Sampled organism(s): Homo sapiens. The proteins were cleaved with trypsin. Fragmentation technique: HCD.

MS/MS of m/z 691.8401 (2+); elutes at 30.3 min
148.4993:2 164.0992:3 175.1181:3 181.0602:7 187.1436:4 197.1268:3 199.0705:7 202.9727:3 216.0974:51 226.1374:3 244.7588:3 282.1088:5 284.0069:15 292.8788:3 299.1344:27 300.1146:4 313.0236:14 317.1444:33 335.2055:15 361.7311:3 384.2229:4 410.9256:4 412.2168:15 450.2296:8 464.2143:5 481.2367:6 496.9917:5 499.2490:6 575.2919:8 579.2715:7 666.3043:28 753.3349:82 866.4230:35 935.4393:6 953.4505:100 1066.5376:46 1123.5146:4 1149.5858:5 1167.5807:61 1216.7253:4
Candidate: SQTLSLSSESTSR
Assignment confidence: 99%
Not ruled out: none found
Mods: none
Formula: C54H95N17O25
Theoretical neutral mass: 1381.6685 Da
Precursor error: -2.1 ppm
Explained intensity: 81%
Protein: E3 ubiquitin-protein ligase Topors (TOPORS, Q9NS56)
Location: 657-669
Protein's organism: Homo sapiens
Precursor neutral mass: 1381.666 Da
Order not fixed by the main ion series: S1-Q2, S10-S12
Annotation: y1 at 175.12; b2-NH3 at 199.07; b2 at 216.10; b3-H2O at 299.13; b3-NH3 at 300.11; b3 at 317.14; b4-H2O at 412.22; y4 at 450.23; b5-H2O at 499.25; y11-H2O++ at 575.29; y5 at 579.27; y6 at 666.30; y7 at 753.33; y8 at 866.42; y9-H2O at 935.44; y9 at 953.45; y10 at 1066.54; y11 at 1167.58